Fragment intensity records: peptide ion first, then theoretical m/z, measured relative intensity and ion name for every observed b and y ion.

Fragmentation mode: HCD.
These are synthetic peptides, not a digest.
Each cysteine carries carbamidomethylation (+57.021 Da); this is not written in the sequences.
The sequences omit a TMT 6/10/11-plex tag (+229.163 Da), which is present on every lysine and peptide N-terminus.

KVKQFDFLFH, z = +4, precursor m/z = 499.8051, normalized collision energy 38
156.077(60) y1
294.218(2) b1++
303.145(8) y2
348.590(2) b3+++
391.276(4) b4+++
440.299(3) b5+++
478.641(100) b6+++
527.664(27) b7+++
565.358(10) b8+++
586.410(1) b4++
614.381(3) b9+++
717.458(24) b6++
790.992(9) b7++
847.534(3) b8++

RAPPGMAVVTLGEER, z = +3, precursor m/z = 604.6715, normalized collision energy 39
175.119(79) y1
193.639(17) b1++
277.684(11) b3++
302.158(2) y5++
304.162(68) y2
326.211(11) b4++
354.721(45) b5++
386.271(30) b1
420.242(63) b6++
433.204(4) y3
455.760(100) b7++
457.308(16) b2
490.226(49) y4
505.294(61) b8++
554.829(30) b9++
603.310(44) y5
605.352(25) b10++
678.353(4) y13++
690.405(6) b12++
704.357(98) y6
708.435(32) b5
754.926(3) b13++
803.426(79) y7
819.448(8) b14++
839.476(34) b6
902.494(30) y8
910.513(54) b7
973.531(24) y9
1009.581(19) b8
1104.572(5) y10
1108.650(3) b9
1161.593(10) y11
1258.646(9) y12
1355.699(6) y13
1426.736(3) y14

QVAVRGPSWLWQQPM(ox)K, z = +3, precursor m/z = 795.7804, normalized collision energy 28
310.686(35) y3++
358.229(26) b1
376.276(26) y1
392.256(13) b5++
420.766(9) b6++
457.297(13) b2
523.311(4) y2
528.334(9) b3
531.784(9) y6++
588.326(9) y7++
605.848(17) b9++
620.364(87) y3
627.403(9) b4
662.390(39) b10++
748.422(17) y4
755.430(48) b11++
819.459(74) b12++
876.481(13) y5
883.489(100) b13++
965.022(9) y14++
1005.533(4) b15++
1014.556(13) y15++
1062.560(4) y6
1323.773(4) b10

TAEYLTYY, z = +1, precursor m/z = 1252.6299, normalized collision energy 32
331.218(16) b1
345.145(1) y2
402.255(19) b2
531.298(89) b3
694.361(100) b4
807.445(75) b5
908.493(51) b6
1071.556(13) b7

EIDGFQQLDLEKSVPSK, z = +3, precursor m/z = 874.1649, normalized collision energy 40
359.213(48) b1
376.276(24) y1
463.308(9) y2
472.297(16) b2
552.363(10) y6++
560.361(100) y3
587.324(60) b3
616.884(4) y7++
644.345(23) b4
659.429(14) y4
673.426(19) y8++
730.940(3) y9++
746.461(14) y5
787.482(3) y10++
791.414(21) b5
851.511(2) y11++
915.540(4) y12++
919.472(17) b6
938.017(6) b12++
981.533(7) b13++
1017.585(8) y14++
1031.067(3) b14++
1047.531(13) b7
1075.099(1) y15++
1103.719(4) y6
1131.641(1) y16++
1160.615(5) b8
1275.642(16) b9
1345.846(2) y8
1388.726(3) b10
1460.872(2) y9
1517.769(4) b11

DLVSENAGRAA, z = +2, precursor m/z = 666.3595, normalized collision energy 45
161.092(9) y2
317.193(4) y3
345.197(100) b1
445.252(7) y5
458.281(58) b2
557.350(56) b3
559.295(20) y6
644.382(28) b4
773.424(27) b5
775.369(13) y8
874.438(9) y9
887.467(20) b6
987.522(27) y10